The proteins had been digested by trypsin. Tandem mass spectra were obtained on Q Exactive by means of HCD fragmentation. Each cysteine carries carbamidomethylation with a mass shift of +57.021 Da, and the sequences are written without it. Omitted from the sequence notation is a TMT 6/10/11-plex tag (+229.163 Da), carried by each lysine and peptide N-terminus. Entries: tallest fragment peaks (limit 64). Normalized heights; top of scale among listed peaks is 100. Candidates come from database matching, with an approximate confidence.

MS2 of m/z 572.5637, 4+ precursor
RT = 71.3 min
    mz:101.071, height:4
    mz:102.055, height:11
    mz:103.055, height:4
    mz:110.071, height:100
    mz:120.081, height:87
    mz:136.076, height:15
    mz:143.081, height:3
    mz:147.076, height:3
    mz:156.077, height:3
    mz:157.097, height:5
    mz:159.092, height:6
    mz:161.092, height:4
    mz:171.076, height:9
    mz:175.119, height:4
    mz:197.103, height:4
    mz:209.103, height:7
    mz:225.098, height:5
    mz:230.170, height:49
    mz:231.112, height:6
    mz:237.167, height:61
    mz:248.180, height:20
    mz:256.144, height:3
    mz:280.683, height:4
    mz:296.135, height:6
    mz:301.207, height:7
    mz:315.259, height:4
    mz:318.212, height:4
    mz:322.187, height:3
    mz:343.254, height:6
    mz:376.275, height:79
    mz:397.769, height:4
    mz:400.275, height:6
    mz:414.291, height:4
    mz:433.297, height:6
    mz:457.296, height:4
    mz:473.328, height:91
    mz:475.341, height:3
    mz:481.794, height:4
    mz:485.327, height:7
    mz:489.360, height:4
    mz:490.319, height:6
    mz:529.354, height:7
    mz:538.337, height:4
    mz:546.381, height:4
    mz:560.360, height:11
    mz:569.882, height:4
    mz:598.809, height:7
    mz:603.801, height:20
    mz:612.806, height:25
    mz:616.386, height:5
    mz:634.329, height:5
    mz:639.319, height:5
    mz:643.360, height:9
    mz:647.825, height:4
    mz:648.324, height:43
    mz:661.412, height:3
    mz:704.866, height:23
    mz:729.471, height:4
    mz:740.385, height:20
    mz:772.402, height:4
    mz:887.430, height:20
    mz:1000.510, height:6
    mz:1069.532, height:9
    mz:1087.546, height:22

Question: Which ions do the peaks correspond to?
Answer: {"376.275": "y1", "473.328": "y2", "237.167": "y2++", "560.360": "y3", "280.683": "y3++", "661.412": "y4", "301.207": "b1", "400.275": "b2", "457.296": "b3", "643.360": "b5", "772.402": "b6", "887.430": "b7", "1000.510": "b8", "1087.546": "b9", "612.806": "b10++", "648.324": "b11++", "704.866": "b12++", "740.385": "b13++", "1069.532": "b9-H2O", "603.801": "b10-H2O++", "639.319": "b11-H2O++", "157.097": "int(VG)", "197.103": "int(SH-CO)", "209.103": "int(HA)", "225.098": "int(SH)", "296.135": "int(SHA)", "322.187": "int(HAL)", "102.055": "immonium E", "110.071": "immonium H", "120.081": "immonium F", "230.170": "intact tag"}

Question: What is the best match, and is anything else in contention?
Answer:
1. AVGDAEDLSHALAFTSPK 99%

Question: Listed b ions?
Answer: b1, b2, b3, b5, b6, b7, b8, b9, b10, b11, b12 and b13.

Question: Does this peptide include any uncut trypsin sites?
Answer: Zero missed sites.

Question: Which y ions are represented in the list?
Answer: y1, y2, y3 and y4.